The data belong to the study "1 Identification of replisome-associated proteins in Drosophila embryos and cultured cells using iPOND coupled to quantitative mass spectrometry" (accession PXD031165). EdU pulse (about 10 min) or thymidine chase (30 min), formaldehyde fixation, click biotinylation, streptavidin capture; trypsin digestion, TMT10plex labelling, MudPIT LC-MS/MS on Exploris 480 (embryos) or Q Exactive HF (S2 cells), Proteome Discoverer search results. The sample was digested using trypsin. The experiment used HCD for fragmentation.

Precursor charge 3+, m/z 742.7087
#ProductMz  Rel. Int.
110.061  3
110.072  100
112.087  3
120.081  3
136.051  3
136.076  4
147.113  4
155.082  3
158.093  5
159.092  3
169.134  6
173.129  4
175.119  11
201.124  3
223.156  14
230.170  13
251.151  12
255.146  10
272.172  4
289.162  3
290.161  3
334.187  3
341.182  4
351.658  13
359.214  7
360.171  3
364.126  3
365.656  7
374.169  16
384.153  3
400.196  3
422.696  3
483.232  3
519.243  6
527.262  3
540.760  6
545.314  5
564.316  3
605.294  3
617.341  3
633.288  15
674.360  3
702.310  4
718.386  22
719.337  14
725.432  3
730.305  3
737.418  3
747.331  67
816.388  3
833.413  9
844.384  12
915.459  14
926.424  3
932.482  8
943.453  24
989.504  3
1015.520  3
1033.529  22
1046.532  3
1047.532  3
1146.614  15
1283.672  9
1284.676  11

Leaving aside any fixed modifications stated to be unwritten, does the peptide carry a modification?
Yes, list a TMT 6/10/11-plex tag on the N-terminus and carbamidomethylation on C2.

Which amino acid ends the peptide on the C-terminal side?
Arginine, symbol R.

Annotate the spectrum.
110.072 imm H, 112.087 imm R-NH3, 158.093 y1-NH3, 173.129 int(TV-CO), 175.119 y1, 201.124 int(TV), 223.156 int(HL-CO), 230.170 intact tag, 251.151 int(HL), 289.162 y3, 334.187 int(PVH), 359.214 b1, 400.196 y4-NH3, 519.243 b2, 540.760 b7++, 605.294 a3, 617.341 y6, 633.288 b3, 718.386 y7, 719.337 a4, 730.305 b4-NH3, 747.331 b4, 816.388 y8-NH3, 833.413 y8, 844.384 b5, 915.459 y9-NH3, 926.424 b6-NH3, 932.482 y9, 943.453 b6, 1015.520 y10-H2O, 1033.529 y10, 1146.614 y11, 1283.672 y12, 1284.676 y12 isotope

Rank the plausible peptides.
(tmt)-EC(cam)NNPVHLTVDTSLQGGR [99%]

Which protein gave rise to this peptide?
Eukaryotic translation initiation factor 3 subunit F-1 (eIF3f1, Q9VN50), residues 109 to 126.

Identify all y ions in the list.
y1, y3, y6, y7, y8, y9, y10, y11 and y12.

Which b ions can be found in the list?
b1, b2, b3, b4, b5, b6 and b7.